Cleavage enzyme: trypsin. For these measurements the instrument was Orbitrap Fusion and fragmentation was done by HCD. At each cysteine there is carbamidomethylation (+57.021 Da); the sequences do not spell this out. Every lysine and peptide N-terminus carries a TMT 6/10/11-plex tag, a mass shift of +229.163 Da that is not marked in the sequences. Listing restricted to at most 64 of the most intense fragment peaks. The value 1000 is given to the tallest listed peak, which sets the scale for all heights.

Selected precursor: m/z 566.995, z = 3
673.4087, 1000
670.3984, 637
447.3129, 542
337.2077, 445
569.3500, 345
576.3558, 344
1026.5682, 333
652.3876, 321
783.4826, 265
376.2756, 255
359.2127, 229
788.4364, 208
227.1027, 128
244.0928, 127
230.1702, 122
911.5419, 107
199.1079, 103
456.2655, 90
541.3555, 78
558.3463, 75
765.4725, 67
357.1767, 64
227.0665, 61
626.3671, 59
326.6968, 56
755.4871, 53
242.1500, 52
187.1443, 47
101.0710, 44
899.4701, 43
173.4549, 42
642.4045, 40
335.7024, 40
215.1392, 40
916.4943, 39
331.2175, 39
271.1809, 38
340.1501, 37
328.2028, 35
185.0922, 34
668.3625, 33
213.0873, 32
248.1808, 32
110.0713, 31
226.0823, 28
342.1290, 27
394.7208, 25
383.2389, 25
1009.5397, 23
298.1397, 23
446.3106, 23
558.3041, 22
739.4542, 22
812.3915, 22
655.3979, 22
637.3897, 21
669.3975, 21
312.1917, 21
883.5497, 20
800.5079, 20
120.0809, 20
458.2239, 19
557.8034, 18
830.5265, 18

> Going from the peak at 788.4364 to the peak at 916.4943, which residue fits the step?
The gap amounts to 128.0579; the matching residue is glutamine (Q) at residue mass 128.0586.

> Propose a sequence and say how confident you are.
1) EPITLQDPEAK [99%]

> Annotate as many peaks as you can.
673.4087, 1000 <y4>
670.3984, 637 <b4>
447.3129, 542 <y2>
337.2077, 445 <y4^2+>
569.3500, 345 <b3>
576.3558, 344 <y3>
1026.5682, 333 <b7>
652.3876, 321 <b4-18>
783.4826, 265 <b5>
376.2756, 255 <y1>
359.2127, 229 <b1>
788.4364, 208 <y5>
227.1027, 128 <internal PE>
244.0928, 127 <internal QD>
230.1702, 122 <cleaved tag>
911.5419, 107 <b6>
199.1079, 103 <internal PE-28>
456.2655, 90 <b2>
541.3555, 78 <a3>
558.3463, 75 <y3-18>
765.4725, 67 <b5-18>
357.1767, 64 <internal LQD>
227.0665, 61 <?>
626.3671, 59 <?>
326.6968, 56 <?>
755.4871, 53 <a5>
242.1500, 52 <internal LQ>
187.1443, 47 <internal IT-28>
101.0710, 44 <imm Q>
899.4701, 43 <y6-17>
173.4549, 42 <?>
642.4045, 40 <a4>
335.7024, 40 <?>
215.1392, 40 <internal IT>
916.4943, 39 <y6>
331.2175, 39 <a1>
271.1809, 38 <?>
340.1501, 37 <?>
328.2028, 35 <y4-18^2+>
185.0922, 34 <internal DP-28>
668.3625, 33 <internal PITLQD>
213.0873, 32 <internal DP>
248.1808, 32 <?>
110.0713, 31 <?>
226.0823, 28 <?>
342.1290, 27 <internal DPE>
394.7208, 25 <y5^2+>
383.2389, 25 <?>
1009.5397, 23 <b7-17>
298.1397, 23 <internal PEA>
446.3106, 23 <?>
558.3041, 22 <?>
739.4542, 22 <?>
812.3915, 22 <?>
655.3979, 22 <y4-18>
637.3897, 21 <?>
669.3975, 21 <?>
312.1917, 21 <internal PIT>
883.5497, 20 <a6>
800.5079, 20 <?>
120.0809, 20 <?>
458.2239, 19 <internal TLQD>
557.8034, 18 <?>
830.5265, 18 <?>